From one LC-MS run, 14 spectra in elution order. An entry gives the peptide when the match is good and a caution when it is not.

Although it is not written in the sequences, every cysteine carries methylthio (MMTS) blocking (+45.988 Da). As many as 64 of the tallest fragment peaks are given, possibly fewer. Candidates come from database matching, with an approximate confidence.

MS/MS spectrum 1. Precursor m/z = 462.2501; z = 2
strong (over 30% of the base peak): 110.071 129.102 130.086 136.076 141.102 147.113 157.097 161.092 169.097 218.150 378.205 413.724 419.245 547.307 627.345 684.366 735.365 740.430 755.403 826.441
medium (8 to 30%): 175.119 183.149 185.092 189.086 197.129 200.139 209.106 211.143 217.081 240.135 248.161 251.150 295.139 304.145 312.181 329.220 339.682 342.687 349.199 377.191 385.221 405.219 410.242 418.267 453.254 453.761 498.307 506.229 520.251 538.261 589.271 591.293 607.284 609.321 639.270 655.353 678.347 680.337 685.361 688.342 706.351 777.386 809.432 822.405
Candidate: KEDHPGIK [0.30]; else SARDVFTK [0.15]
More than one sequence is compatible with the scan.
Ion assignments for the first candidate: 147.113 -> y1, 129.102 -> y1-H2O, 110.071 -> imm(H), 130.086 -> y1-NH3, 607.284 -> b5, 777.386 -> b7, 240.135 -> b2-H2O, 304.145 -> b5++, 589.271 -> b5-H2O, 453.254 -> parent-H2O++, 295.139 -> b5-H2O++

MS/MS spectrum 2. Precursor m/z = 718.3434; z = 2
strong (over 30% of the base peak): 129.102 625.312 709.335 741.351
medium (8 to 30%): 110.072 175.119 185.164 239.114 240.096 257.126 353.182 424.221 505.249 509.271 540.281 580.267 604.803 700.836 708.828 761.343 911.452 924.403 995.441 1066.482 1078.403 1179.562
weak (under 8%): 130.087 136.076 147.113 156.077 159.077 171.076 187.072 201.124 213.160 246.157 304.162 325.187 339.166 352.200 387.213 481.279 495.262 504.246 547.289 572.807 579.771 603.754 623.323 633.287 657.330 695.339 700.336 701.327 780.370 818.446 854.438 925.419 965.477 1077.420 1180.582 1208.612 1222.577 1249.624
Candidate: QQLAAYQEEAER [0.99]
Modifications: none; Monoisotopic mass: 1434.6739 Da; Precursor error: -1.2 ppm; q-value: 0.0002
Ion assignments: 709.335 -> parent-H2O++, 1066.482 -> y9, 995.441 -> y8, 1179.562 -> y10, 924.403 -> y7, 175.119 -> y1, 353.182 -> b3-NH3, 761.343 -> y6, 239.114 -> b2-H2O, 240.096 -> b2-NH3, 424.221 -> b4-NH3, 257.126 -> b2, 504.246 -> y4, 633.287 -> y5, 136.076 -> imm(Y), 352.200 -> b3-H2O, 495.262 -> b5-NH3, 304.162 -> y2, 657.330 -> b6-H2O

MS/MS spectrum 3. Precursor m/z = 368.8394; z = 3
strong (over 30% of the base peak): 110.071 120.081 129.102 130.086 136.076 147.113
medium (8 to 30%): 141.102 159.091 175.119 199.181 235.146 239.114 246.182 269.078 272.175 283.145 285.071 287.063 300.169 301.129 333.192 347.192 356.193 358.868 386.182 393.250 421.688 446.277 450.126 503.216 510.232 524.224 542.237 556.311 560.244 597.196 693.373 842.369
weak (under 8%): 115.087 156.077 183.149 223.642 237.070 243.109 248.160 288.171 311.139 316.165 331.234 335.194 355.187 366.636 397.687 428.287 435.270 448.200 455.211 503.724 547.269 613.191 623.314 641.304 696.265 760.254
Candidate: VYCHYFVK [0.99]
Modifications: only the fixed ones; Monoisotopic mass: 1103.4932 Da; Precursor error: +2.8 ppm; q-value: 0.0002
Ion assignments: 136.076 -> imm(Y), 147.113 -> y1, 130.086 -> y1-NH3, 110.071 -> imm(H), 129.102 -> y1-H2O, 120.081 -> imm(F), 347.192 -> y5++, 450.126 -> int(YCH), 556.311 -> y4, 301.129 -> int(HY), 693.373 -> y5, 503.216 -> y7++, 287.063 -> int(CH), 421.688 -> y6++, 246.182 -> y2, 842.369 -> y6, 235.146 -> a2, 393.250 -> y3, 283.145 -> int(YF-CO), 597.196 -> int(CHYF), 448.200 -> int(HYF), 311.139 -> int(YF), 613.191 -> int(YCHY), 547.269 -> int(HYFV)

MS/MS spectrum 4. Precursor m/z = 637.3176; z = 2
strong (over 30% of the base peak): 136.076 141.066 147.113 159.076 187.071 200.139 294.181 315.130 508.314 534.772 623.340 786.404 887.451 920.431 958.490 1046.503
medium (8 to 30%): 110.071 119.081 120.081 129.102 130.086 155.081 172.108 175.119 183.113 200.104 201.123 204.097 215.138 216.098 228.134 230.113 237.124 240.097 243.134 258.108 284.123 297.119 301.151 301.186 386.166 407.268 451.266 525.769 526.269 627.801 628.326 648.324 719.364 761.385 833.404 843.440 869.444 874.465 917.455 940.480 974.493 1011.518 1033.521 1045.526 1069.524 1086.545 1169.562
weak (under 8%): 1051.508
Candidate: NIEDNAEEVIK [0.90]
Modifications: none; Monoisotopic mass: 1272.6198 Da; Precursor error: +0.7 ppm; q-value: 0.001
Ion assignments: 200.139 -> a2, 147.113 -> y1, 1046.503 -> y9, 129.102 -> y1-H2O, 130.086 -> y1-NH3, 917.455 -> y8, 228.134 -> b2

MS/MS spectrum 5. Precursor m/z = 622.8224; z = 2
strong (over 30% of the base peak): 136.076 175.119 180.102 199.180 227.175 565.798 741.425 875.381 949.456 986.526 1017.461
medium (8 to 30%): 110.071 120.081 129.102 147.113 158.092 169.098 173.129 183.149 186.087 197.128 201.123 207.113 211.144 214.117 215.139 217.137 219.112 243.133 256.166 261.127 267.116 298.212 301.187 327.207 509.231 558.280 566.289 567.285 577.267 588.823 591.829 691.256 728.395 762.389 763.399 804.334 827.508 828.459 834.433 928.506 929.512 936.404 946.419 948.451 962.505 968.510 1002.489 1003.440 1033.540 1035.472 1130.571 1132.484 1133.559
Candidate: ILAAALTECHR selected as M+1 [0.85]
Modifications: only the fixed ones; Monoisotopic mass: 1242.6213 Da
Ion assignments: 1017.461 -> y9, 199.180 -> a2, 227.175 -> b2, 875.381 -> y7, 175.119 -> y1, 691.256 -> y5, 946.419 -> y8, 804.334 -> y6, 110.071 -> imm(H), 298.212 -> b3, 158.092 -> y1-NH3, 509.231 -> y9++, 256.166 -> int(LAA), 214.117 -> int(AAA)

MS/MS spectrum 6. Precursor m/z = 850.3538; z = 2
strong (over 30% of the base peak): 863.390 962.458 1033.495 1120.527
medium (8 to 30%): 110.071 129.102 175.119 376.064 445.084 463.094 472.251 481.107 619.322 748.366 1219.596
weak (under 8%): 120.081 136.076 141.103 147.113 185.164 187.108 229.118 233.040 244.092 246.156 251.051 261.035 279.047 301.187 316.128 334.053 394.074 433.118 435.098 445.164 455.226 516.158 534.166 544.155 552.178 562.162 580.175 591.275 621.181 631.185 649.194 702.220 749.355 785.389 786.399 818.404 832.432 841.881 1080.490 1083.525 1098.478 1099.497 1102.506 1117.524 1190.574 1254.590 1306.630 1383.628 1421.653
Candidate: ECDSVSAVDEFPEAR [0.99]
Modifications: only the fixed ones; Monoisotopic mass: 1698.6865 Da; Precursor error: +3.8 ppm; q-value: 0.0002
Ion assignments: 1120.527 -> y10, 863.390 -> y7, 962.458 -> y8, 1033.495 -> y9, 472.251 -> y4, 463.094 -> b4-H2O, 748.366 -> y6, 619.322 -> y5, 1219.596 -> y11, 481.107 -> b4, 175.119 -> y1, 376.064 -> b3-H2O, 1306.630 -> y12, 246.156 -> y2, 1421.653 -> y13, 562.162 -> b5-H2O, 552.178 -> a5, 394.074 -> b3, 261.035 -> b2-H2O, 120.081 -> imm(F), 251.051 -> a2, 279.047 -> b2, 187.108 -> int(SV), 580.175 -> b5, 455.226 -> y4-NH3, 649.194 -> b6-H2O

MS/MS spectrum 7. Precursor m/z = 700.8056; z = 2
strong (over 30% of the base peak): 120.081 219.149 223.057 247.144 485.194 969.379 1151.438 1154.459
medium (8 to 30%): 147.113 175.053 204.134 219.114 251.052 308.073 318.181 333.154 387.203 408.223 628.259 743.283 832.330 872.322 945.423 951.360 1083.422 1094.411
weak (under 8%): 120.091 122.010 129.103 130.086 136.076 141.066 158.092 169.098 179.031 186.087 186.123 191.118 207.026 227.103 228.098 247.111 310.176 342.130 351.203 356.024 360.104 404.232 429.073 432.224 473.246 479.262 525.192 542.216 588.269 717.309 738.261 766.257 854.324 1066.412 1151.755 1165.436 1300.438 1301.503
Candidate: VFANPEDCAGFGK [0.99]
Modifications: only the fixed ones; Monoisotopic mass: 1399.5901 Da; Precursor error: +4.7 ppm; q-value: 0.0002
Ion assignments: 969.379 -> y9, 219.149 -> a2, 247.144 -> b2, 120.081 -> imm(F), 485.194 -> y9++, 1154.459 -> y11, 1083.422 -> y10, 318.181 -> b3, 408.223 -> y4, 333.154 -> int(FAN), 628.259 -> y6, 872.322 -> y8, 204.134 -> y2, 743.283 -> y7, 147.113 -> y1, 219.114 -> int(FA), 186.087 -> int(AN), 479.262 -> y5, 342.130 -> int(PED), 542.216 -> y10++, 129.103 -> y1-H2O, 432.224 -> b4, 351.203 -> y3, 191.118 -> int(FA-CO), 227.103 -> int(PE), 186.123 -> y2-H2O, 404.232 -> a4, 130.086 -> y1-NH3, 854.324 -> y8-H2O, 158.092 -> int(AN-CO)
Another precursor seems to contribute: TCGCLDEDYYK, 2+, precursor 701.25. Ions: 251.052 -> b2, 308.073 -> b3, 310.176 -> y2, 588.269 -> y4, 717.309 -> y5, 832.330 -> y6, 945.423 -> y7, 1094.411 -> y8, 1151.438 -> y9, 1300.438 -> y10

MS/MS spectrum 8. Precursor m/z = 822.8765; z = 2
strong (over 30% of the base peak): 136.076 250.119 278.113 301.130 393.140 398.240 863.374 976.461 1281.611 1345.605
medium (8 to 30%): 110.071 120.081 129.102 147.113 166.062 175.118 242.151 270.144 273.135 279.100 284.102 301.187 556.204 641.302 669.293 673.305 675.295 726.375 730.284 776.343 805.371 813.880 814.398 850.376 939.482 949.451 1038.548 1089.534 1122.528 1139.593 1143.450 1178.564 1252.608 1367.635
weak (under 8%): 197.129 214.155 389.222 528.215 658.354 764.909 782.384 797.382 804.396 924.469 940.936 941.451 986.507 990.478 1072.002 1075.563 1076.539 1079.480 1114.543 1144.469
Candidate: NYDYILSTGCAPPGK [0.99]
Modifications: only the fixed ones; Monoisotopic mass: 1643.7324 Da; Precursor error: +3.7 ppm; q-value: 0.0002
Ion assignments: 398.240 -> y4, 976.461 -> y10, 278.113 -> b2, 250.119 -> a2, 393.140 -> b3, 136.076 -> imm(Y), 863.374 -> y9, 556.204 -> b4, 1089.534 -> y11, 1367.635 -> y13, 675.295 -> y7, 129.102 -> y1-H2O, 147.113 -> y1, 776.343 -> y8, 1252.608 -> y12, 669.293 -> b5, 301.187 -> y3, 279.100 -> int(YD)

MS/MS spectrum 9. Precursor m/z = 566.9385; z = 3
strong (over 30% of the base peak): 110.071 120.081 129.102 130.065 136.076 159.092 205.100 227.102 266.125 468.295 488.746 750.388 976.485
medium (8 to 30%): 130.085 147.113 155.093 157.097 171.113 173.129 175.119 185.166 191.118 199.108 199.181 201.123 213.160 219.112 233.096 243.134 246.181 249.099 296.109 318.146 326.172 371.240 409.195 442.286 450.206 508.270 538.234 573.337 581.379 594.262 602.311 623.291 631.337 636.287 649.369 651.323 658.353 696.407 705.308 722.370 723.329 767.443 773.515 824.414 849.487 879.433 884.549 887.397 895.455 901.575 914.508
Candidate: HQPSWSPEVLELCK [0.99]
Modifications: only the fixed ones; Monoisotopic mass: 1697.7905 Da; Precursor error: +1.8 ppm; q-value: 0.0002
Ion assignments: 129.102 -> y1-H2O, 266.125 -> b2, 488.746 -> y8++, 976.485 -> y8, 750.388 -> y6, 159.092 -> imm(W), 205.100 -> y3++, 110.071 -> imm(H), 147.113 -> y1, 723.329 -> b6, 879.433 -> y7, 651.323 -> y5, 705.308 -> b6-H2O, 296.109 -> y2, 636.287 -> b5, 450.206 -> b4, 409.195 -> y3, 538.234 -> y4, 130.085 -> y1-NH3, 326.172 -> int(PEV), 249.099 -> b2-NH3

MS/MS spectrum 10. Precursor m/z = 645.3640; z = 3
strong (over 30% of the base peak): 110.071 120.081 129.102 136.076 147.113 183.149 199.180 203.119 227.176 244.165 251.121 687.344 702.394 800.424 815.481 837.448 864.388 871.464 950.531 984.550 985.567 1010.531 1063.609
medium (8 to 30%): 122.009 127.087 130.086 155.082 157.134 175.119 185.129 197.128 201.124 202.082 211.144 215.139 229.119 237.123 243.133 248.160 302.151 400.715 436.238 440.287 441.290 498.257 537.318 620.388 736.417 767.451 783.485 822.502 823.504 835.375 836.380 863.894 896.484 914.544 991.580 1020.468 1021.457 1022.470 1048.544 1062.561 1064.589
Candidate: RTAVDSGIALLTNFQVTK [0.90]
Modifications: none; Monoisotopic mass: 1933.0633 Da; Precursor error: +3.6 ppm; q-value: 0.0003
Ion assignments: 120.081 -> imm(F), 687.344 -> b7, 871.464 -> b9, 837.448 -> y7, 950.531 -> y8, 800.424 -> b8, 147.113 -> y1, 984.550 -> b10, 129.102 -> y1-H2O, 1063.609 -> y9, 436.238 -> b9++, 130.086 -> y1-NH3, 400.715 -> b8++, 248.160 -> y2

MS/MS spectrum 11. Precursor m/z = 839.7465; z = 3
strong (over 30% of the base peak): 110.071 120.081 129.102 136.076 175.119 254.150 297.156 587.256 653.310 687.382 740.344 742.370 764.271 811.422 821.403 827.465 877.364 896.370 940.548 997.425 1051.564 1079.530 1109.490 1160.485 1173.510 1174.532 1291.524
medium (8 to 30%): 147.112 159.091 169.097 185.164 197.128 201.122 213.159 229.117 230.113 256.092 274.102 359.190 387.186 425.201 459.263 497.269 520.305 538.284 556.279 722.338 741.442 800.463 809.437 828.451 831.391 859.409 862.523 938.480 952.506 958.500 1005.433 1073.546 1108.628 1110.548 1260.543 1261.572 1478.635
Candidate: ISALQSAGVIVSMSPAQLGTCM(+15.99)YK [0.90]
Modifications: oxidation on M22; Monoisotopic mass: 2516.2147 Da; Precursor error: +1.2 ppm; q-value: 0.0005
Ion assignments: 1173.510 -> y10, 827.465 -> b9, 764.271 -> y6, 136.076 -> imm(Y), 129.102 -> y1-H2O, 877.364 -> y7, 587.256 -> y10++, 297.156 -> int(PAQ), 254.150 -> b3-H2O, 940.548 -> b10, 201.122 -> b2, 147.112 -> y1, 1260.543 -> y11, 1005.433 -> y8, 809.437 -> b9-H2O, 1108.628 -> b12-H2O, 1478.635 -> y13

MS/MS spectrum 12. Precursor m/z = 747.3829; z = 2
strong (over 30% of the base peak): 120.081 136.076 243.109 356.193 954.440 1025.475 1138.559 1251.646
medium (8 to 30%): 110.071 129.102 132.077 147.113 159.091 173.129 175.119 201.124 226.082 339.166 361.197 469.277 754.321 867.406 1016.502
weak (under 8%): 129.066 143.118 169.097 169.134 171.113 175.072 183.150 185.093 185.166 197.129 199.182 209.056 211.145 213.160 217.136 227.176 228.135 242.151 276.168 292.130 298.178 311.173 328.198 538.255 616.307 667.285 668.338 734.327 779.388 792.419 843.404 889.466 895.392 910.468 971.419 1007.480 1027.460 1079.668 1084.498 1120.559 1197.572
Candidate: NQLLASLSECLTR [0.99]
Modifications: only the fixed ones; Monoisotopic mass: 1492.7378 Da; Precursor error: +9.0 ppm; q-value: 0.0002
Ion assignments: 243.109 -> b2, 1025.475 -> y9, 1138.559 -> y10, 356.193 -> b3, 954.440 -> y8, 1251.646 -> y11, 754.321 -> y6, 867.406 -> y7, 226.082 -> b2-NH3, 201.124 -> int(SL), 339.166 -> b3-NH3, 175.119 -> y1, 469.277 -> b4, 173.129 -> int(SL-CO), 667.285 -> y5, 199.182 -> int(LL-CO), 328.198 -> a3, 227.176 -> int(LL), 1120.559 -> y10-H2O, 242.151 -> int(QL), 276.168 -> y2

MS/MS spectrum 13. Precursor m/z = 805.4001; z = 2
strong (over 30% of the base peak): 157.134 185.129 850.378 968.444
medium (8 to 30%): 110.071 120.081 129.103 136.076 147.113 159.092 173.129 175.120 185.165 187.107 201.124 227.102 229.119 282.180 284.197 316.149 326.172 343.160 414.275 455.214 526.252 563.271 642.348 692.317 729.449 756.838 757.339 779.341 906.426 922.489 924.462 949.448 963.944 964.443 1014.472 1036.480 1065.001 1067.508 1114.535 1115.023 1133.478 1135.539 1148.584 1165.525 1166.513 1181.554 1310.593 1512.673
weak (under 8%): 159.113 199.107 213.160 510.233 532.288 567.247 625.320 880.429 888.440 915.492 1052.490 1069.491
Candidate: LSVENVPCIVTLCK [0.99]
Modifications: only the fixed ones; Monoisotopic mass: 1608.7748 Da; Precursor error: +6.8 ppm; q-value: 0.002
Ion assignments: 968.444 -> y8, 201.124 -> b2, 1181.554 -> y10, 1310.593 -> y11, 282.180 -> b3-H2O, 1067.508 -> y9, 642.348 -> b6, 173.129 -> a2, 147.113 -> y1, 129.103 -> y1-H2O, 526.252 -> b5-NH3, 316.149 -> int(SVE), 343.160 -> int(VEN), 625.320 -> b6-NH3, 510.233 -> y4

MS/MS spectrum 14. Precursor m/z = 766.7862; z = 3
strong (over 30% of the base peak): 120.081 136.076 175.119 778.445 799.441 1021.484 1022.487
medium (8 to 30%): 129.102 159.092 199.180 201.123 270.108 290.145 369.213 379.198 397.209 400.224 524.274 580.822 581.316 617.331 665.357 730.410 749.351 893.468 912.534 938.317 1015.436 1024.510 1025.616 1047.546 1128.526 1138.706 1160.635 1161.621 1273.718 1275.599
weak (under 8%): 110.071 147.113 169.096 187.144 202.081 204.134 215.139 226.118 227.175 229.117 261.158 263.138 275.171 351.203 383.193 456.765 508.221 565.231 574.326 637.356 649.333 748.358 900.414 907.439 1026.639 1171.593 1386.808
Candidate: HVSILDLPGDILIIPQATLGGR [0.90]
Modifications: none; Monoisotopic mass: 2297.3107 Da; Precursor error: +11.3 ppm; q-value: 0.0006
Ion assignments: 799.441 -> y8, 175.119 -> y1, 778.445 -> b7, 1047.546 -> b10, 400.224 -> y8++, 912.534 -> y9, 1160.635 -> b11, 270.108 -> int(PGD), 1273.718 -> b12, 1025.616 -> y10, 580.822 -> b11++, 1138.706 -> y11, 665.357 -> b6, 524.274 -> b10++, 1386.808 -> b13, 110.071 -> imm(H), 383.193 -> int(DLPG), 574.326 -> y6, 637.356 -> b12++, 456.765 -> y9++

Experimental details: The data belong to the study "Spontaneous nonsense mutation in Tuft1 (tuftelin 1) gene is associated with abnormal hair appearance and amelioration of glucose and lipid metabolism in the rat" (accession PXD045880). Sample source (organism): Rattus norvegicus. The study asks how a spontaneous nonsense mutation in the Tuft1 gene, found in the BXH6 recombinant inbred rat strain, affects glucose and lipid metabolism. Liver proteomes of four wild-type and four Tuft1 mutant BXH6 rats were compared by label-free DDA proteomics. The sample: strain: BXH6 recombinant inbred; material: liver; genotype: Tuft1 nonsense mutant. enzyme=trypsin. Recorded with HCD fragmentation (instrument: Orbitrap Exploris 480).